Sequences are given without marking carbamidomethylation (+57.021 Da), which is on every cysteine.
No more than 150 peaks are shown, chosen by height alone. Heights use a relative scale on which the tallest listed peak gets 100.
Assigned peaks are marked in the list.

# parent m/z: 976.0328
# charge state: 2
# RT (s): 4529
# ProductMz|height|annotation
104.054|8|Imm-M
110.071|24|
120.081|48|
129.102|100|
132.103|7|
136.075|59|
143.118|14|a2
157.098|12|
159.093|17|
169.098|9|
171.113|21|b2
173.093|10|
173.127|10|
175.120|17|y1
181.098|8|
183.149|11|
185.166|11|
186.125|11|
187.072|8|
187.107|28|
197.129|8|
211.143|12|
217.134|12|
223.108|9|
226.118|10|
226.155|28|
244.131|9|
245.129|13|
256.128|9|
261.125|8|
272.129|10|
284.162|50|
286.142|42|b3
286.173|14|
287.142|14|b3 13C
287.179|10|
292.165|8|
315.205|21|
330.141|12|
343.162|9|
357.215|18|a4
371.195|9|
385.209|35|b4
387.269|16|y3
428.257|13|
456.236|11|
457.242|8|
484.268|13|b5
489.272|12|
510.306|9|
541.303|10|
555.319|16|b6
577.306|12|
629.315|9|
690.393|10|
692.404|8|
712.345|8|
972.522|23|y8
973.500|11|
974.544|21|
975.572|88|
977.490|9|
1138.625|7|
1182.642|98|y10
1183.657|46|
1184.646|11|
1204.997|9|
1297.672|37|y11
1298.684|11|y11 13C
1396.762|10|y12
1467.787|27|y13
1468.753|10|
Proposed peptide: GLDVVAVDPIPEMLDVLR 99%
Modifications: none; Formula: C87H147N21O27S; Bonds covered: 10 of 17; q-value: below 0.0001; Protein: Uncharacterized methyltransferase Rv3342 (Rv3342, P9WK01); Species: Mycobacterium tuberculosis; Order taken from the database: G1-L2, P9-I10, P11-D15, V16-L17

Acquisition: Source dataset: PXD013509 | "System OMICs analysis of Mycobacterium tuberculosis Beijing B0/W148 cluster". The sample is from Mycobacterium tuberculosis. Conditions of this sample: material: cells; medium: Middlebrook 7H9 with OADC; extract: whole-cell lysate, in-gel trypsin digest. The sample was digested using trypsin. Spectrometer: Q Exactive.